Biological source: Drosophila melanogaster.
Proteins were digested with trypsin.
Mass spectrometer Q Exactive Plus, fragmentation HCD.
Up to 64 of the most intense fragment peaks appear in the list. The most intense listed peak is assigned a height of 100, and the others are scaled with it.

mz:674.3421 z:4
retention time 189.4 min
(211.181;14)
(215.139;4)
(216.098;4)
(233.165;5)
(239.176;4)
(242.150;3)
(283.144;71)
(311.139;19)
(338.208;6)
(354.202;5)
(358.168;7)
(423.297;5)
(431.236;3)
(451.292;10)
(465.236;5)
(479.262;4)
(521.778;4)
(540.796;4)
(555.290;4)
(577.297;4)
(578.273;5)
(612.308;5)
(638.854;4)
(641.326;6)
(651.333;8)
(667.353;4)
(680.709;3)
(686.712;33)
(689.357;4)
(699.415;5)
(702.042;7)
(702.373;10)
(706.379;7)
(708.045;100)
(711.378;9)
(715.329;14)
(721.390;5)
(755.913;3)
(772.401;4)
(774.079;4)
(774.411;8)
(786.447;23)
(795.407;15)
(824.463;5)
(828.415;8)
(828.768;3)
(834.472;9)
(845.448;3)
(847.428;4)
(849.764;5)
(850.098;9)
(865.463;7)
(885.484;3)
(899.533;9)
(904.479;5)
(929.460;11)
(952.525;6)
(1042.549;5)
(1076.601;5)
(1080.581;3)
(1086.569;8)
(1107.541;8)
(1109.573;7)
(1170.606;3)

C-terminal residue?
Arginine [R].

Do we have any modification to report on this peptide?
Modified: yes (oxidation on M18).

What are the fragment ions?
431.236 (y4), 578.273 (y5), 715.329 (y6), 358.168 (y6(2+)), 828.415 (y7), 929.460 (y8), 465.236 (y8(2+)), 1042.549 (y9), 521.778 (y9(2+)), 1170.606 (y10), 706.379 (y12(2+)), 755.913 (y13(2+)), 708.045 (y18(3+)), 795.407 (y20(3+)), 849.764 (y21(3+)), 311.139 (b2), 651.333 (y6-CH4SO), 865.463 (y8-CH4SO), 577.297 (y10-NH3(2+)), 641.326 (y11-NH3(2+)), 283.144 (a2), 215.139 (internal-LT), 242.150 (internal-LQ), 612.308 (internal-PRQTE), 711.378 (internal-PRQTEV), 850.098 (y21(3+) M+1)

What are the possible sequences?
FYFDPRQTEVLQQLTIHM[+15.9949]ANAR (0.99)

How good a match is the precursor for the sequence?
Computed m/z 674.3419, giving +0.3 ppm error.

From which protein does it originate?
Dynein heavy chain, cytoplasmic (Dhc64C, P37276), residues 1833 to 1854.

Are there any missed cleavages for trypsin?
The sequence shows 1: after R6.